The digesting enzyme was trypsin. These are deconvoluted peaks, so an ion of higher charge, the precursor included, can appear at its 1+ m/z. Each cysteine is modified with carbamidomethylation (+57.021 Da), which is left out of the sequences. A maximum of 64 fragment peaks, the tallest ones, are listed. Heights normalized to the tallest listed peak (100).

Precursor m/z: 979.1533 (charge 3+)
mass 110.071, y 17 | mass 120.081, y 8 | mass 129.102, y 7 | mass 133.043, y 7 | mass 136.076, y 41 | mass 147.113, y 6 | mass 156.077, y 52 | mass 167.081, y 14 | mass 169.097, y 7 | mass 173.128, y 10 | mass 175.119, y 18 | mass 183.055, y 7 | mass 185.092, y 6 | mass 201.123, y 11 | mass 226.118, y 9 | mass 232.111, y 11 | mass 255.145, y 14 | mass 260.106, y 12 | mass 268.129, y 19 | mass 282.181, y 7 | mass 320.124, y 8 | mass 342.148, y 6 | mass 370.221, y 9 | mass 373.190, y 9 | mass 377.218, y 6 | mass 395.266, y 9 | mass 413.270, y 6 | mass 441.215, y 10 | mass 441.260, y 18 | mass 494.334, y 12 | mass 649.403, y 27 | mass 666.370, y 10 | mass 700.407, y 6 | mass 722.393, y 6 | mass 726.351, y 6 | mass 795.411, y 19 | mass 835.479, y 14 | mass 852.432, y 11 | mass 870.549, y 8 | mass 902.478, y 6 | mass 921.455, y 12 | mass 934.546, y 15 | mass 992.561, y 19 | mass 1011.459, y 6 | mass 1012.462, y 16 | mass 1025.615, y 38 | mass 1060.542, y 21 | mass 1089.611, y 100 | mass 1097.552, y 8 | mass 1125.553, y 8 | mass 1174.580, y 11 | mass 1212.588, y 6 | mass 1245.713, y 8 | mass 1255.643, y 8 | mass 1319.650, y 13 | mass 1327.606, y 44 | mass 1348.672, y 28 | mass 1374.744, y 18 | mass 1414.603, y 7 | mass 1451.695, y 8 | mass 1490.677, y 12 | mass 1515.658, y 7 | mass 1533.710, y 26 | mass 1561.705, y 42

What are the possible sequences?
#1 RVNAPQEGCISDYAPSTPPM(ox)VPALLVH (confident, 98%)

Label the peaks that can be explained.
y(1) 156.077
y(2) 255.145
y(6) 649.403
y(9) 992.561
y(10) 1089.611
y(13) 1374.744
b(3) 370.221
b(4) 441.260
b(6) 666.370
b(7) 795.411
b(8) 852.432
b(9) 1012.462
b(10) 1125.553
b(11) 1212.588
b(12) 1327.606
b(13) 1490.677
b(14) 1561.705
y(10)-CH4SO 1025.615
b(2)-NH3^2 120.081
a(10) 1097.552
a(14) 1533.710
internal PS-H2O 167.081
internal AP 169.097
internal IS-CO 173.128
internal PS 185.092
internal IS 201.123
internal PQ 226.118
internal PAL 282.181
internal PPM(ox) 342.148
internal PALL 395.266
internal PPM(ox)V 441.215
internal PALLV 494.334
Imm-H 110.071
Imm-C(cam) 133.043
Imm-Y 136.076

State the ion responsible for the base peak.
For m/z 1089.611, the assignment is y(10): the last 10 residues (PPMVPALLVH), charge 1+.

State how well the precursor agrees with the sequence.
A theoretical m/z of 979.1529 puts the error at +0.4 ppm.

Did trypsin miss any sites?
1, on the C-terminal side of R1.

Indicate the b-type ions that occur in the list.
b3, b4, b6, b7, b8, b9, b10, b11, b12, b13 and b14.